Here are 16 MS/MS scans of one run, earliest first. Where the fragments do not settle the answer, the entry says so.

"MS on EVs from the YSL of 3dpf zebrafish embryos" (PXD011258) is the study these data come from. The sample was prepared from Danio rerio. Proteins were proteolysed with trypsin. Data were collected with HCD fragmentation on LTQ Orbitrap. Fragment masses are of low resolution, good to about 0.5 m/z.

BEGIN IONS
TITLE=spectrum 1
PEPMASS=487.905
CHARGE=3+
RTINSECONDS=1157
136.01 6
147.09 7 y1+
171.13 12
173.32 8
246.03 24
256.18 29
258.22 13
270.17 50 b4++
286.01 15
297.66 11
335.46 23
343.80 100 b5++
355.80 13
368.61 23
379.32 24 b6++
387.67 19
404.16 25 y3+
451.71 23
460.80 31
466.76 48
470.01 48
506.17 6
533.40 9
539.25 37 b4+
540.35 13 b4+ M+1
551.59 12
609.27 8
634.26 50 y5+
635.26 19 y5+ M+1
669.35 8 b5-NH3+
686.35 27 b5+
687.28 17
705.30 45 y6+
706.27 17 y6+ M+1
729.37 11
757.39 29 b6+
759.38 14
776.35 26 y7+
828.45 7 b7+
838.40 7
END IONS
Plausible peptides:
1. [+26.0157]-IRDQM[+15.9949]AATEQEK	strong
Matched intensity: 53%; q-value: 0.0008; Neutral mass: 1460.693 Da

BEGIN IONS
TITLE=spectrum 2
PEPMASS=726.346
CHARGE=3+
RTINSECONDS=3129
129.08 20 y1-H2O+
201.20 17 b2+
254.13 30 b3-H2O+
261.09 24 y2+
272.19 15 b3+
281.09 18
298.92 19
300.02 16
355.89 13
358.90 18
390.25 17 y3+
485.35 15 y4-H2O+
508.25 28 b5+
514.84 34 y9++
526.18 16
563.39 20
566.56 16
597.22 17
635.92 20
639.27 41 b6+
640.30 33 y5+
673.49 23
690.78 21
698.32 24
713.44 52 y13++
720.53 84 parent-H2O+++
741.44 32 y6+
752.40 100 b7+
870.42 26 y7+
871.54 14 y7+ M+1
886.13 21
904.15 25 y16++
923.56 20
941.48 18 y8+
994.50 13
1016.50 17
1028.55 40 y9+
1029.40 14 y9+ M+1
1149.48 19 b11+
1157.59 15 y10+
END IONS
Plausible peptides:
1. [+42.0106]-ASAVHMLPNGESAETHIENK	strong
Matched intensity: 70%; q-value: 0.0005; Protein match: Apolipoprotein B-100 (apoba, A0A8N7T7N7); Neutral mass: 2176.016 Da

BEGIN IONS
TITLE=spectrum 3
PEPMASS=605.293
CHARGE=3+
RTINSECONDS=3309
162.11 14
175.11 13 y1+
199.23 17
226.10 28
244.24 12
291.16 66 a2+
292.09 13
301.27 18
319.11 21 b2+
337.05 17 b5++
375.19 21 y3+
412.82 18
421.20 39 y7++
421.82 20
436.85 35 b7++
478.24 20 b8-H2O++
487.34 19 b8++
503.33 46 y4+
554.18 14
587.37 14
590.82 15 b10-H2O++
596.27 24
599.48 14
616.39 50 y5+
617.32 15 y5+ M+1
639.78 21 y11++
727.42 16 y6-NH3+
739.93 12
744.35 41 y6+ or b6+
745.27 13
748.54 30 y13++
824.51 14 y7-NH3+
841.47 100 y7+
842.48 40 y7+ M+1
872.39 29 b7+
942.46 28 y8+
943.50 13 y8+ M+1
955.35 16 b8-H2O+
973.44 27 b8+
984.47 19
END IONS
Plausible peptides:
1. [+26.0157]-EYGC[+57.0215]HAQTPQIQSIR	weak
Neutral mass: 1812.857 Da

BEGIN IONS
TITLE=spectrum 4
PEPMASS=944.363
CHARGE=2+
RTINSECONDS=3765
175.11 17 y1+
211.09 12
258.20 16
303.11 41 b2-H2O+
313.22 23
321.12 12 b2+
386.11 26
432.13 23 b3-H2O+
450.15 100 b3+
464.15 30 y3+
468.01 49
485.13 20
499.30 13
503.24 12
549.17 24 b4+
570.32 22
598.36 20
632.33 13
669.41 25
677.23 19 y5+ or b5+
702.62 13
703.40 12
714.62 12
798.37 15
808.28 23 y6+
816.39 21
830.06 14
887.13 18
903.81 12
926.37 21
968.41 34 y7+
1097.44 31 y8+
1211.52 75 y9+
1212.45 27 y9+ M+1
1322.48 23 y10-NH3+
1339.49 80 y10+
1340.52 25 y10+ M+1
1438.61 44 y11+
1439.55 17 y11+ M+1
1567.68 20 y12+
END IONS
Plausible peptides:
1. [+42.0106]-MM[+15.9949]EVQNEC[+57.0215]MNVC[+57.0215]ER	weak
2. [+42.0106]-M[+15.9949]MEVQNEC[+57.0215]MNVC[+57.0215]ER	very weak
Localization is not certain.
Neutral mass: 1886.711 Da

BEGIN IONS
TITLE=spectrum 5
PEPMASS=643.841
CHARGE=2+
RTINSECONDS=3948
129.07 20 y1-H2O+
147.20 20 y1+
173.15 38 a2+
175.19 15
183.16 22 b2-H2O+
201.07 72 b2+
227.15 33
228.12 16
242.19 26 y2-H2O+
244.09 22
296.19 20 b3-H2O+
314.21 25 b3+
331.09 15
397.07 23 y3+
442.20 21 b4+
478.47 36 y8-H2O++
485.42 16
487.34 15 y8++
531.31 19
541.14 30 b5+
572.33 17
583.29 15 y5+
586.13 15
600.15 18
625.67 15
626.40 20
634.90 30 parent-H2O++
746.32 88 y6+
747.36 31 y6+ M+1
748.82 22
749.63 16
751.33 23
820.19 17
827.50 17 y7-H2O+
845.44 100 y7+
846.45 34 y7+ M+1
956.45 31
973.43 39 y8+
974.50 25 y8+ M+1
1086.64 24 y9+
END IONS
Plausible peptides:
1. [+42.0106]-SALQVYADHLK	moderate
Neutral mass: 1285.667 Da

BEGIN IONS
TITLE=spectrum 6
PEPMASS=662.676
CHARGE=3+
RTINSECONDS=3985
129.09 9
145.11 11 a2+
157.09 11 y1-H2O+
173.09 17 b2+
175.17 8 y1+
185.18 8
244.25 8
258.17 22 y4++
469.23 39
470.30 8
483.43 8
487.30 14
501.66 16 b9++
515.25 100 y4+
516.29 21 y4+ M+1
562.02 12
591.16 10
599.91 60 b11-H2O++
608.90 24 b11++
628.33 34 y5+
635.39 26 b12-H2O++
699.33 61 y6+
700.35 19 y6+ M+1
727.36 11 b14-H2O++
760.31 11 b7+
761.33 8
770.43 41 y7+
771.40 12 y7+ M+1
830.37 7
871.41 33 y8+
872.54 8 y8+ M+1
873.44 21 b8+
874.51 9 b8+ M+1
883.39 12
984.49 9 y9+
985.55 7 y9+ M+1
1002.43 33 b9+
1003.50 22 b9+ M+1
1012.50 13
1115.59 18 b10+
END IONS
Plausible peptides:
1. ATNSEKEIELTAALPS[+27.9949]QR	strong
Matched intensity: 81%; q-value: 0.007; Neutral mass: 1985.006 Da

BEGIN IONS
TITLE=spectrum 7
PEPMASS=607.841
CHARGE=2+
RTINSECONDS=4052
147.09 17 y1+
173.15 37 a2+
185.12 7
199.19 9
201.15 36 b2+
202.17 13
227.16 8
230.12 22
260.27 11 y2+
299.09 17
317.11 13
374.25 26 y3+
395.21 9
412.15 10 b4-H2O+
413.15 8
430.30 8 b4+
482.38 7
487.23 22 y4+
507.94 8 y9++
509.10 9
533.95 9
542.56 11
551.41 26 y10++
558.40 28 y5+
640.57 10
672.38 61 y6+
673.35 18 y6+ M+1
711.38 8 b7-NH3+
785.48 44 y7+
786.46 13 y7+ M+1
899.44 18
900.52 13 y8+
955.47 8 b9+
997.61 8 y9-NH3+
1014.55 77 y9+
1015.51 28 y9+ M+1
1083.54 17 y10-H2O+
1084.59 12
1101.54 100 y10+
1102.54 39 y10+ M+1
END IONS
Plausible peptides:
1. ISNN[+0.9840]LNALNIK	weak
2. ISN[+0.9840]NLNALNIK	weak
Localization is not certain.
Protein match: Apolipoprotein Bb, tandem duplicate 1 isoform X1 (apobb.1, A0A8M2B7H0); Neutral mass: 1213.667 Da

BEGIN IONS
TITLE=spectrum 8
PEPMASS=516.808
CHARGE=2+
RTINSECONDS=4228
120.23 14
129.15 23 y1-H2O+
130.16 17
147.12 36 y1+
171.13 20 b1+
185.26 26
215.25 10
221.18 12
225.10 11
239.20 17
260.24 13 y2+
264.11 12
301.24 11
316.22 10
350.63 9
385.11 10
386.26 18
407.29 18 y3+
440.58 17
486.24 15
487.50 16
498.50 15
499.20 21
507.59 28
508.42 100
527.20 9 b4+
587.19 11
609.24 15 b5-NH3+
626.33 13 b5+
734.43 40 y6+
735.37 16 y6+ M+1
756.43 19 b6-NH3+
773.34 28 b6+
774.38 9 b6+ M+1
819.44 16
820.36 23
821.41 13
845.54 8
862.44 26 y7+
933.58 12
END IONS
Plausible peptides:
1. [+42.0106]-KQLDVFIK	strong
Matched intensity: 38%; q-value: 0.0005; Protein match: Betaine--homocysteine S-methyltransferase 1 (bhmt, Q32LQ4); Neutral mass: 1031.601 Da

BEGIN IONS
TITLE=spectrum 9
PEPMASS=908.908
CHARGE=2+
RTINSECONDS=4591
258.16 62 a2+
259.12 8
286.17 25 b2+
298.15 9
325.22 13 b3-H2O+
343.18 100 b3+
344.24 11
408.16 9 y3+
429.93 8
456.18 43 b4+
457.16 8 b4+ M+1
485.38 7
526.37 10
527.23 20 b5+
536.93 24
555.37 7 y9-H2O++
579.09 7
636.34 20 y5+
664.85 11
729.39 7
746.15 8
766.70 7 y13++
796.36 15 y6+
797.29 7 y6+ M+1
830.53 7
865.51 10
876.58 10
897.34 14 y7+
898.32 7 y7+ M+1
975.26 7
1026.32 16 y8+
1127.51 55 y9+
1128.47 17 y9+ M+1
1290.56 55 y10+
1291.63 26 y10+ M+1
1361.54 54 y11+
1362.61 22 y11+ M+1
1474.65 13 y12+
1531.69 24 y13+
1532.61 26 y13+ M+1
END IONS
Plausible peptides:
1. [+57.0215]-DIGLAYTETC[+57.0215]VEC[+57.0215]TK	moderate
Neutral mass: 1815.801 Da

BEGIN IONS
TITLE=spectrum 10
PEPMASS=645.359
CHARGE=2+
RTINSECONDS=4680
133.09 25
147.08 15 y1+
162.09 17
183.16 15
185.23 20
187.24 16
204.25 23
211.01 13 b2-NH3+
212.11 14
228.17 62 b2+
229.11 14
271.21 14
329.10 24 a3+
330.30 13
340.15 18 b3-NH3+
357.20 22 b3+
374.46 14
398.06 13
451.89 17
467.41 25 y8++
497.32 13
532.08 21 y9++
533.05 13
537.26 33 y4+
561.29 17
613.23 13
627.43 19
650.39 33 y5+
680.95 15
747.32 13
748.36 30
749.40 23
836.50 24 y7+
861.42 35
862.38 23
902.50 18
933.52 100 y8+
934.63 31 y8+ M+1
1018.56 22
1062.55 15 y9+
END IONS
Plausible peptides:
1. LNEPSVLYNLK	very strong
Matched intensity: 48%; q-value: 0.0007; Neutral mass: 1288.703 Da; Cleavage: one end was not made by the enzyme

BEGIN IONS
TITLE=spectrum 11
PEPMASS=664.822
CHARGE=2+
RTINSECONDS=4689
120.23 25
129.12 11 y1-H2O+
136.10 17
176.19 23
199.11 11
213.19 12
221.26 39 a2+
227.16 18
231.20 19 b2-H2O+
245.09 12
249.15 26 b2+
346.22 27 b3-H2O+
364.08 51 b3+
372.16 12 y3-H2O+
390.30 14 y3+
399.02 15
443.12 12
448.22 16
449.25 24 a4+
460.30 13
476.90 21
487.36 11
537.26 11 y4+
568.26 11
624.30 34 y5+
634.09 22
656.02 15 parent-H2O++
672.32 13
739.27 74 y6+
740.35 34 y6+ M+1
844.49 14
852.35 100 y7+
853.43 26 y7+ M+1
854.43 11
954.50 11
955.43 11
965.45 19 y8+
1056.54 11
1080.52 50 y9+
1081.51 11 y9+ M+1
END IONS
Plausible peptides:
1. FTDILN[+0.9840]SFNEK	very strong
Matched intensity: 66%; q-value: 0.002; Protein match: Apolipoprotein Bb, tandem duplicate 1 isoform X1 (apobb.1, A0A8M2B7H0); Neutral mass: 1327.629 Da

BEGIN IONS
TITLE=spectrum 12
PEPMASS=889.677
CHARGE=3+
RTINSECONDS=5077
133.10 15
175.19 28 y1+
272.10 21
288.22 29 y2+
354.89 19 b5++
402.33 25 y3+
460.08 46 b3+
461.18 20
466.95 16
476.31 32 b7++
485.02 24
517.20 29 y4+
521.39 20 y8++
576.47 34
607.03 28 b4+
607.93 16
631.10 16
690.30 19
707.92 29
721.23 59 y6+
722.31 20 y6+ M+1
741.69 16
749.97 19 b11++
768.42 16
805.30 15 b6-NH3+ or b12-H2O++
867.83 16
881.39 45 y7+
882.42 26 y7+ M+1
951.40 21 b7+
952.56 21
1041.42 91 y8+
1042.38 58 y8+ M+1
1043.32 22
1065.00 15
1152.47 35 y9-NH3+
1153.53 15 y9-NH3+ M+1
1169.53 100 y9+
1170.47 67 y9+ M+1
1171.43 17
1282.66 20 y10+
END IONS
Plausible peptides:
1. [+42.0106]-C[+57.0215]QEFTNEC[+57.0215]C[+57.0215]NIQC[+57.0215]C[+57.0215]GFDNIR	moderate
Neutral mass: 2666.009 Da

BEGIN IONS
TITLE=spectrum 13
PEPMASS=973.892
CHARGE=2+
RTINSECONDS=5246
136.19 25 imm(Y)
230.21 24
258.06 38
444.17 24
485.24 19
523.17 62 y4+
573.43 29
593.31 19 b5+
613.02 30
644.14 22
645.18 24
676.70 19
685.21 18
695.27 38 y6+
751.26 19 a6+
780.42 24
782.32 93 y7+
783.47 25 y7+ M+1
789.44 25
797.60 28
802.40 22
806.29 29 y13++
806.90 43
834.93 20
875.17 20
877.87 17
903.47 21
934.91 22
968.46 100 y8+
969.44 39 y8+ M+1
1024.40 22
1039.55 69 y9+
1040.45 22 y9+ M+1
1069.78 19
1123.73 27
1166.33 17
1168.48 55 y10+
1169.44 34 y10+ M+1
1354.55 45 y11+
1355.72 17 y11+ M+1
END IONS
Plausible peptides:
1. GDYPC[+57.0215]WEAWSGN[+0.9840]NAYR	strong
2. GDYPC[+57.0215]WEAWSGNN[+0.9840]AYR	very weak
Localization is not certain.
Matched intensity: 55%; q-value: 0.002; Protein match: Crystallin, beta A1b (cryba1b, Q6DGY4); Neutral mass: 1945.769 Da

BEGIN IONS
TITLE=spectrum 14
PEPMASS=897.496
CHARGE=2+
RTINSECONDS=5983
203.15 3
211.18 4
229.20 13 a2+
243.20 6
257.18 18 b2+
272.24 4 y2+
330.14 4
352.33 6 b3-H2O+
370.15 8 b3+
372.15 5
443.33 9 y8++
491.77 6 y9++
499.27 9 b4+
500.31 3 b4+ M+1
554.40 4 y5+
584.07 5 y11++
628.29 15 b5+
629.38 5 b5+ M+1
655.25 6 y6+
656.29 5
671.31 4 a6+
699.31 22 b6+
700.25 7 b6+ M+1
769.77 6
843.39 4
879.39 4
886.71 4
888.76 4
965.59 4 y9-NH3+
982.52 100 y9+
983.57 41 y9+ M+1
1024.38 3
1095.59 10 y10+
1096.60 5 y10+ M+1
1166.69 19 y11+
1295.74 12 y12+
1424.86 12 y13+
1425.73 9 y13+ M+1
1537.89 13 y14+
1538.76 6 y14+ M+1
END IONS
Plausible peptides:
1. [+42.0106]-TIIEEAIPMVTGPKPR	strong
Matched intensity: 88%; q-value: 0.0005; Neutral mass: 1792.977 Da

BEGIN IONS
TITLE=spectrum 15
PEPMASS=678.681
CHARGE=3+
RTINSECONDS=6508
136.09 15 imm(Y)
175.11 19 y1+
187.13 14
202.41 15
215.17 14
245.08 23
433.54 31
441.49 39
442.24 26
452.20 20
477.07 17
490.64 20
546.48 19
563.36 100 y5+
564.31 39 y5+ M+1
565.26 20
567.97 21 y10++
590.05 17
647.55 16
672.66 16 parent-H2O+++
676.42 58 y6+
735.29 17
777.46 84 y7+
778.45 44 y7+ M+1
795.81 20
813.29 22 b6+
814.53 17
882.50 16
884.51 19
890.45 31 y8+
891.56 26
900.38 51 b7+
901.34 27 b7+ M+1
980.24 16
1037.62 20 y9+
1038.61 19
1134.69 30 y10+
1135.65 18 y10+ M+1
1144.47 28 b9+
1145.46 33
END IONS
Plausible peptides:
1. [+42.0106]-IHYENNSPFLTISSITR	moderate
Neutral mass: 2033.021 Da

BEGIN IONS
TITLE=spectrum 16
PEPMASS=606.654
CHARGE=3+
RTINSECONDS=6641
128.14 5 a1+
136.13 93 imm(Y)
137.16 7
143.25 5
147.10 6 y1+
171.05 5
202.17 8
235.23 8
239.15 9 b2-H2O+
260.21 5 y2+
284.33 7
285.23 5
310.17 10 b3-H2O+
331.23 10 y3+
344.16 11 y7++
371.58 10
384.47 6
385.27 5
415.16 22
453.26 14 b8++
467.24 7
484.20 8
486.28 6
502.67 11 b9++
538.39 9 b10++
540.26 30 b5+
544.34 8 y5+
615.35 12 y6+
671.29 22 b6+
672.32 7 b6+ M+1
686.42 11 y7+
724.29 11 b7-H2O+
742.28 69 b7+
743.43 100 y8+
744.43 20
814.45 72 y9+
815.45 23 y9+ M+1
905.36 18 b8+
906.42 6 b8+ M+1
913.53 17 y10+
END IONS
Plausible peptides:
1. [+42.0106]-ITAPDMAYVAGAANVAIK	strong
Matched intensity: 82%; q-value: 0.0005; Neutral mass: 1816.940 Da